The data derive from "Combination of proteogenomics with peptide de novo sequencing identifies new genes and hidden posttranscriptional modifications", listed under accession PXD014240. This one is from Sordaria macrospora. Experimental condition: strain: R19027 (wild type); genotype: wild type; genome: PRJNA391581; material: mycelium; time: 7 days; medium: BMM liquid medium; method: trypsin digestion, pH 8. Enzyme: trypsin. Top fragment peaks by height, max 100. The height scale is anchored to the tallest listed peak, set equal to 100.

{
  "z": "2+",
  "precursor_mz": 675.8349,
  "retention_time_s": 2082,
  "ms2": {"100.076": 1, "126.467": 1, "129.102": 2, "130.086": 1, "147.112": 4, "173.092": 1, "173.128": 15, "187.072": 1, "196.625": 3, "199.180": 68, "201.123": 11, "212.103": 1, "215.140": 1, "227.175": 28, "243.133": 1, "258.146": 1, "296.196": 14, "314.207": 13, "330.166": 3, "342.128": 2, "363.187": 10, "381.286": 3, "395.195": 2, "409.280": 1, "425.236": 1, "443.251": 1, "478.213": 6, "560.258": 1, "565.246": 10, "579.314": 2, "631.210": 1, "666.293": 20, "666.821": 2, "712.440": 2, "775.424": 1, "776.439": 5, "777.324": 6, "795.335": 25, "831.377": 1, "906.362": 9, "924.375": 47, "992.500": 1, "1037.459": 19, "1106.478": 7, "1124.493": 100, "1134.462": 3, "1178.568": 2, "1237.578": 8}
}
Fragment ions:
147.112  y1 +K
363.187  y3 +SE
478.213  y4 +D
565.246  y5 +S
666.293  y6 +T
795.335  y7 +E
924.375  y8 +E
1037.459  y9 +L
1124.493  y10 +S
1237.578  y11 +L
227.175  b2 +LL
314.207  b3 +S
129.102  y1-H2O
130.086  y1-NH3
258.146  y2-H2O
777.324  y7-H2O
906.362  y8-H2O
1106.478  y10-H2O
296.196  b3-H2O
409.280  b4-H2O
199.180  a2
173.128  internal-LS-CO
201.123  internal-LS
215.140  internal-LE-CO
243.133  internal-LE
330.166  internal-SLE
443.251  internal-LSLE
Best match: LLSLEETSDSEK [secure, 99%]
Monoisotopic mass: 1349.6562 Da; Backbone bonds with an ion: 10 of 11; Species: Sordaria macrospora; Observed mass: 1349.655 Da